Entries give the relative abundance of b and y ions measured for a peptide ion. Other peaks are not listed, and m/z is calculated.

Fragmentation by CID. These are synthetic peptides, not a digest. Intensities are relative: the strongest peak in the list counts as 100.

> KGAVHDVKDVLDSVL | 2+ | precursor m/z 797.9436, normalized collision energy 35
231.1703 1 y2
257.1608 1 b3
318.2024 1 y3
354.1954 1 b7 2+
356.2292 4 b4
418.2429 1 b8 2+
433.2293 1 y4
475.7563 1 b9 2+
493.2881 5 b5
494.2897 2 y9 2+
525.2905 3 b10 2+
546.3134 3 y5
581.8326 6 b11 2+
608.3151 12 b6
620.3326 1 y11 2+
639.3461 28 b12 2+
645.3818 2 y6
682.8621 18 b13 2+
705.3854 3 y13 2+
707.3835 12 b7
732.3963 100 b14 2+
733.8961 10 y14 2+
760.4087 3 y7
835.4785 6 b8
888.5037 5 y8
950.5054 7 b9
987.5721 7 y9
1049.5739 9 b10
1102.5990 3 y10
1162.6578 6 b11
1239.6580 3 y11
1277.6848 3 b12
1338.7263 1 y12
1364.7168 1 b13
1409.7634 1 y13
1463.7853 1 b14
1466.7849 1 y14

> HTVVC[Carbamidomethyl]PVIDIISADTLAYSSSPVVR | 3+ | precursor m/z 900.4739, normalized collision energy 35
279.1739 1 y5 2+
299.1443 2 b5 2+
322.6899 1 y6 2+
338.1823 3 b3
366.2060 3 y7 2+
373.2558 6 y3
397.2049 3 b7 2+
437.2507 6 b4
453.7469 11 b8 2+
470.3085 100 y4
483.2562 3 y9 2+
511.2604 7 b9 2+
539.7982 9 y10 2+
557.3406 79 y5
590.3220 3 y11 2+
597.2814 5 b5
624.3445 11 b11 2+
644.3726 41 y6
667.8605 10 b12 2+
683.3541 17 y13 2+
694.3341 7 b6
703.3790 8 b13 2+
731.4046 49 y7
783.4121 17 y15 2+
793.4025 27 b7
811.4163 39 b15 2+
867.9584 41 b16 2+
894.4680 29 y8
903.4769 10 b17 2+
906.4866 11 b8
965.5051 44 y9
985.0086 89 b18 2+
1003.5439 7 y19 2+
1021.5135 8 b9
1028.5247 80 b19 2+
1072.0406 79 b20 2+
1078.5891 21 y10
1115.5566 86 b21 2+
1134.5975 27 b10
1164.0830 6 b22 2+
1179.6368 13 y11
1181.6198 5 y22 2+
1213.6172 32 b23 2+
1231.1539 6 y23 2+
1247.6816 10 b11
1263.1515 18 b24 2+
1281.6779 4 y24 2+
1334.7137 6 b12
1365.7009 2 y13
1405.7509 4 b13
1452.7329 1 y14
1520.7777 2 b14
1565.8170 1 y15
1621.8254 2 b15
1734.9094 2 b16
1805.9467 1 b17
1969.0099 1 b18

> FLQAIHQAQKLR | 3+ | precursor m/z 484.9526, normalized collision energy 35
144.6051 1 y2 2+
175.1190 1 y1
208.6526 1 y3 2+
261.1598 19 b2
272.6819 1 y4 2+
288.2030 1 y2
308.2005 1 y5 2+
355.7029 1 b6 2+
372.2298 3 y6 2+
389.2183 7 b3
416.2980 2 y3
419.7321 1 b7 2+
440.7592 22 y7 2+
455.2507 1 b8 2+
460.2554 5 b4
519.2800 1 b9 2+
532.8198 41 y9 2+
544.3566 3 y4
573.3395 2 b5
583.3275 1 b10 2+
596.8491 100 y10 2+
615.3937 2 y5
639.8695 2 b11 2+
653.3911 25 y11 2+
710.3984 2 b6
743.4523 3 y6
838.4570 1 b7
880.5112 1 y7
909.4941 1 b8
993.5952 1 y8
1037.5527 1 b9
1064.6323 1 y9
1165.6477 1 b10

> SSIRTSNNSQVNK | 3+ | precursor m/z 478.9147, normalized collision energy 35
147.1128 5 y1
175.0713 9 b2
180.6157 1 y3 2+
222.6319 1 b4 2+
261.1557 7 y2
273.1557 1 b5 2+
288.1554 2 b3
288.1610 2 y5 2+
316.6718 2 b6 2+
345.1825 6 y6 2+
360.2242 11 y3
373.6932 7 b7 2+
402.2039 3 y7 2+
430.7147 18 b8 2+
444.2565 7 b4
445.7200 3 y8 2+
474.2307 1 b9 2+
488.2827 14 y4
496.2438 3 y9 2+
538.2599 9 b10 2+
545.3042 4 b5
574.2944 24 y10 2+
575.3148 30 y5
587.7942 15 b11 2+
630.8364 100 y11 2+
632.3362 22 b6
644.8157 20 b12 2+
674.3524 10 y12 2+
689.3577 11 y6
746.3792 7 b7
803.4006 2 y7
860.4221 2 b8
890.4326 1 y8
947.4541 1 b9
991.4803 1 y9
1075.5127 1 b10

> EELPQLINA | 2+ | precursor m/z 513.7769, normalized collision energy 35
204.0979 41 y2
259.0925 3 b2
317.1819 32 y3
372.1765 21 b3
430.2660 19 y4
469.2293 80 b4
558.3246 2 y5
597.2878 19 b5
655.3774 49 y6
710.3719 45 b6
768.4614 1 y7
823.4560 100 b7
937.4989 4 b8

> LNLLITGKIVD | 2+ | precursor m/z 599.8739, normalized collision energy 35
228.1343 16 b2
233.1132 20 y2
266.1605 1 y5 2+
341.2183 35 b3
346.1973 10 y3
373.2263 1 y7 2+
427.2789 5 b8 2+
429.7684 1 y8 2+
454.3024 35 b4
474.2922 5 y4
483.8210 22 b9 2+
486.3104 2 y9 2+
531.3137 40 y5
533.3552 100 b10 2+
543.3319 2 y10 2+
567.3865 38 b5
632.3614 67 y6
668.4341 16 b6
725.4556 6 b7
745.4454 67 y7
853.5505 24 b8
858.5295 28 y8
966.6346 94 b9
971.6136 14 y9
1065.7030 15 b10
1085.6565 1 y10